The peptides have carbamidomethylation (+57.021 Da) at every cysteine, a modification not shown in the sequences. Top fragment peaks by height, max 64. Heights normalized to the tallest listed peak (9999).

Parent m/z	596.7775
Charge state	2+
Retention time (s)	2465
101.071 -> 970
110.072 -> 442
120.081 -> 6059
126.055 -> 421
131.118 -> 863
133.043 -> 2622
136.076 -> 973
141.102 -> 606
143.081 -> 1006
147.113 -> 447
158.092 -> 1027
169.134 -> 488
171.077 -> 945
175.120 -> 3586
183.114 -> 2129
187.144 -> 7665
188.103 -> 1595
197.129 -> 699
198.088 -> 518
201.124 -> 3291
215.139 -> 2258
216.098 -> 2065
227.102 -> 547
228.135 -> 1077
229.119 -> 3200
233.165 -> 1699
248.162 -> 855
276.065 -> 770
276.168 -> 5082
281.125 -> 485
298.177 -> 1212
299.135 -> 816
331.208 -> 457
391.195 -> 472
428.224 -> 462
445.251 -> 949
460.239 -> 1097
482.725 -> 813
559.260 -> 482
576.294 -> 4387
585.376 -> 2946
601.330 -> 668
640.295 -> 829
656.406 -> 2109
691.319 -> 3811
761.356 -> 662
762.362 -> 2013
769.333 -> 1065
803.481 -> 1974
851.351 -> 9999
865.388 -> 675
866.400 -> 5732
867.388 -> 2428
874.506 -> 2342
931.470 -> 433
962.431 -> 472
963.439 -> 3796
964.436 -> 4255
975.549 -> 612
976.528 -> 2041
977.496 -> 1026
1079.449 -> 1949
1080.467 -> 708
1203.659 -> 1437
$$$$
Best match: LDICDMNGVR
Match probability: 99%
PTMs: only the fixed ones
Intensity explained: 35%
Bonds covered: 8 of 9
Protein match: Methyl-accepting chemotaxis protein (TPE_1408, S5ZZV9)
Residues: 104-113
Precursor neutral mass: 1191.540 Da
Identified fragments:
133.04	imm(C(cam))
158.09	y1-NH3+
175.12	y1+
201.12	a2+
229.12	b2+
331.21	y3+
428.22	y4-NH3+
445.25	y4+
482.73	y8++
559.26	y5-NH3+
576.29	y5+
691.32	y6+
851.35	y7+
964.44	y8+
1079.45	y9+

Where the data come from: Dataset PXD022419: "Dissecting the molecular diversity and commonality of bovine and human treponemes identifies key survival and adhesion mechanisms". Sample details: organism: Treponema pedis; material: cell pellet. The digest was prepared with trypsin. The mass spectrometer used for acquisition was Q Exactive.